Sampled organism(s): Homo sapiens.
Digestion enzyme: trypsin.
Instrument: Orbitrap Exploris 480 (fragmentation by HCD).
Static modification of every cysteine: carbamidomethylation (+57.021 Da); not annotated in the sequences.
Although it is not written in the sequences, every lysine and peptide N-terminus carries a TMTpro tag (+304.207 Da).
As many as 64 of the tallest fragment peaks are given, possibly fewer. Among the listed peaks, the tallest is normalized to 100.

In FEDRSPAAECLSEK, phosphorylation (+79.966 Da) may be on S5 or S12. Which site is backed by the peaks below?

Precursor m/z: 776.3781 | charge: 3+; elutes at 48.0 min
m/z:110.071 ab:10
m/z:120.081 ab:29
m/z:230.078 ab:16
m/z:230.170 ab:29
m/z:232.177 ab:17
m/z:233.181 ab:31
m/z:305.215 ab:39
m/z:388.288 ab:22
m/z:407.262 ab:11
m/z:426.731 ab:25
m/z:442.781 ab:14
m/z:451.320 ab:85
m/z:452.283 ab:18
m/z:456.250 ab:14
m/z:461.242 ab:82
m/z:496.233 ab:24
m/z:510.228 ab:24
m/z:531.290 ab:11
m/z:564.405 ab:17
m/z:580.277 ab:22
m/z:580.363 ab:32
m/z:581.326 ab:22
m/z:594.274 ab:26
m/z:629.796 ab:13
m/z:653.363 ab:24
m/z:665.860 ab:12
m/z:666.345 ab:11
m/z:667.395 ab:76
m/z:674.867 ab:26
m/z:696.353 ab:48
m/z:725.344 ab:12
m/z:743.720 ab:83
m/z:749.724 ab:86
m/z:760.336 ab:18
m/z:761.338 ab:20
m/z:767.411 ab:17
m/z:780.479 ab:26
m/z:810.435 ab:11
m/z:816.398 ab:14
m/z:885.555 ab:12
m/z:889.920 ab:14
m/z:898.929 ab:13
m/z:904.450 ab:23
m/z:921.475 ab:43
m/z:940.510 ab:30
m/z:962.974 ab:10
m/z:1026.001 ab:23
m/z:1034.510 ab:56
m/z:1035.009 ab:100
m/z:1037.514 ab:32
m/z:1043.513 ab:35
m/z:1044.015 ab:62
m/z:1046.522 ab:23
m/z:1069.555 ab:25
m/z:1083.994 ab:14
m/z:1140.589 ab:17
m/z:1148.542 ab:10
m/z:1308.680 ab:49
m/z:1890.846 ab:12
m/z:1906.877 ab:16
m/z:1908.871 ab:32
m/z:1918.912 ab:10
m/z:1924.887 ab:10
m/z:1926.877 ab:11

Looking at y3 at 667.395, y5 at 940.510 and y9 at 1308.680, the match is with S5, not with S12. The site turns out to be S5: FEDRS(+79.97)PAAECLSEK.

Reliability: very strong, 99%
Fragment matches: y1 +K (451.320) | y2 +E (580.363) | y3 +S (667.395) | y4 +L (780.479) | y5 +C (940.510) | y6 +E (1069.555) | y7 +A (1140.589) | y9 +PA (1308.680) | y11++ +RS(+79.97) (816.398) | b1 +F (452.283) | b2 +E (581.326) | b3 +D (696.353) | b4++ +R (426.731) | b5++ +S(+79.97) (510.228) | b7++ +PA (594.274) | b8++ +A (629.796) | y11-H3PO4++ (767.411) | b5-H3PO4 (921.475) | b5-H3PO4++ (461.242) | b10-H3PO4++ (725.344) | b13-H3PO4++ (889.920) | precursor-H3PO4+++ (743.720) | imm F (120.081) | intact tag (305.215)